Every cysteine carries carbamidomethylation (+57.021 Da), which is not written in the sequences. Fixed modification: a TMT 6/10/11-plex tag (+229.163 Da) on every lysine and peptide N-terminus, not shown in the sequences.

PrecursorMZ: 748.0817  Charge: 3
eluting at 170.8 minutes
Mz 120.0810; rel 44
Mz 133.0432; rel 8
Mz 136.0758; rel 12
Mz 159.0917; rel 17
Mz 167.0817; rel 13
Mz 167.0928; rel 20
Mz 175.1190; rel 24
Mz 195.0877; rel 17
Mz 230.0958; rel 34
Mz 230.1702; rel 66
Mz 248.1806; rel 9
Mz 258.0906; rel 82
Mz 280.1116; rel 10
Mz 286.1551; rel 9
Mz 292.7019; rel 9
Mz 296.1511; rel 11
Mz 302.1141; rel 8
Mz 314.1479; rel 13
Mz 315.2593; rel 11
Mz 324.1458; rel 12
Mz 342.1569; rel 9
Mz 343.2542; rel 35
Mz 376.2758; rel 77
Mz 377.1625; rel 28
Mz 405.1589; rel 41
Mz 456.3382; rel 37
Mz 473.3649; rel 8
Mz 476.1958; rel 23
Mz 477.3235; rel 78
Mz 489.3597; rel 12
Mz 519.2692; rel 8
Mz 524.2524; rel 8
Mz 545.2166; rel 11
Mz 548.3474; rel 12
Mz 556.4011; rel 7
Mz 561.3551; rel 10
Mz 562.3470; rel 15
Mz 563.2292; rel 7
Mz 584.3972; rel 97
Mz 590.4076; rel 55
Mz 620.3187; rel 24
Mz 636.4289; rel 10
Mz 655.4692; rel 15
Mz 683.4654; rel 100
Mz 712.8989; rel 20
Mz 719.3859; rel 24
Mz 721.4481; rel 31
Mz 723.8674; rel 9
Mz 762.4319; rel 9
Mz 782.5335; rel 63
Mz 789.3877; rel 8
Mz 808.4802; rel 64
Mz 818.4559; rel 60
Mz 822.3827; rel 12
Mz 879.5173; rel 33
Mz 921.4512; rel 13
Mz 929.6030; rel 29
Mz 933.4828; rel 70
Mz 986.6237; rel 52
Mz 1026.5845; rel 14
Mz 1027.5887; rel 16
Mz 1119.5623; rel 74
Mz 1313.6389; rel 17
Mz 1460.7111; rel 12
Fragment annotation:
120.08,immonium F
133.04,immonium C(cam)
159.09,immonium W
167.09,int GH-CO
175.12,y_1
195.09,int GH
230.17,cleaved tag
296.15,int HW-CO
302.11,int WD
315.26,a_1
324.15,int HW
342.16,int FGH
343.25,b_1
456.34,b_2
519.27,y_4
556.40,a_3
562.35,b_8 2+
584.40,b_3
620.32,y_5
655.47,a_4
683.47,b_4
712.90,b_10 2+
719.39,y_6
762.43,b_11 2+
782.53,b_5
818.46,y_7
929.60,b_6
933.48,y_8
986.62,b_7
1119.56,y_9
1313.64,y_11
1460.71,y_12
Leading candidate: LIQVVFGHWDVVTCLAR (99%)
Mods: only the fixed ones | Error: -2.8 ppm | Matched intensity: 57% | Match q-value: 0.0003 | Source protein: Lipopolysaccharide-responsive and beige-like anchor protein (LRBA, P50851) | Protein positions: 2630-2646 | Neutral mass: 2241.223 Da | Order taken from the database: C14-A16

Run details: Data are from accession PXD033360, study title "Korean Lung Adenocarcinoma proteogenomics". The sample was taken from Homo sapiens. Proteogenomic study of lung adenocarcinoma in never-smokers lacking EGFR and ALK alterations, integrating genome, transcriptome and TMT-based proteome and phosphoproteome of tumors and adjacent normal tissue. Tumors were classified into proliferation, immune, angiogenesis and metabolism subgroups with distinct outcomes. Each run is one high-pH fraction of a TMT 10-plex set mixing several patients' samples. The sample: material: lung tissue; clinical group: never-smoker lung adenocarcinoma without EGFR or ALK alteration; extract: tryptic peptides, high-pH reversed-phase fraction, global proteome; fraction: 10. Protein digestion was performed with trypsin. Peptides were fragmented with HCD and the spectra were recorded on Q Exactive.